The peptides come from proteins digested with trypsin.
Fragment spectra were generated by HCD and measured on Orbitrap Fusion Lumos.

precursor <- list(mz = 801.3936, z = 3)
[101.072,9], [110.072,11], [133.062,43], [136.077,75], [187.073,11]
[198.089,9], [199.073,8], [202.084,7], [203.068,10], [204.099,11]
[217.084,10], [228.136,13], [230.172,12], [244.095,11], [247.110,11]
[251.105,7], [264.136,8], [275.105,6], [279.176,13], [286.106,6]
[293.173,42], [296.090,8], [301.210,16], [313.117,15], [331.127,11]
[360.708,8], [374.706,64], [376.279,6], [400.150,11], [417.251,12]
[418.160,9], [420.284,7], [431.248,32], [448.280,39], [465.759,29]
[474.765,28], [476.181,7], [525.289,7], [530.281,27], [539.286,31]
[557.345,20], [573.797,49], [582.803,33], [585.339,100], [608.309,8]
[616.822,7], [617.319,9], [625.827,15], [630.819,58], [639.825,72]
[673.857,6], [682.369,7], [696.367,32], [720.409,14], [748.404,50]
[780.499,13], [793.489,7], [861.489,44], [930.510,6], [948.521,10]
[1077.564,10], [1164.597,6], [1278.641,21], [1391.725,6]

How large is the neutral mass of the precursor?
2401.159 Da, calculated as (m/z − 1.00728) × 3.

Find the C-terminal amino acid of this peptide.
Residue: asparagine (N).

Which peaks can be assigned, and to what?
y1 at 133.062, y2 at 204.099, b1 at 301.210, b2 at 448.280, b3 at 585.339, b3++ at 293.173, b4 at 748.404, b4++ at 374.706, b5 at 861.489, b5++ at 431.248, b6 at 948.521, b6++ at 474.765, b7 at 1077.564, b7++ at 539.286, b8 at 1164.597, b8++ at 582.803, b9 at 1278.641, b9++ at 639.825, b10 at 1391.725, b10++ at 696.367, y2-NH3 at 187.073, b6-H2O at 930.510, b6-H2O++ at 465.759, b7-H2O++ at 530.281, b8-H2O++ at 573.797, b9-H2O++ at 630.819, a2 at 420.284, a3 at 557.345, a4 at 720.409, int SE-H2O at 199.073, int SN at 202.084, int SD at 203.068, int SE at 217.084, int NI at 228.136, int DQ at 244.095, int YS at 251.105, int ESN-H2O at 313.117, int ESN at 331.127, int SESN at 418.160, Imm-Q at 101.072, Imm-H at 110.072, Imm-Y at 136.077, intact tag at 230.172

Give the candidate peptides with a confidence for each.
(tmt)-AFHYLSESNIVQYSDQSAN [almost certain, 99%]

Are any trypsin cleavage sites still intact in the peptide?
Zero.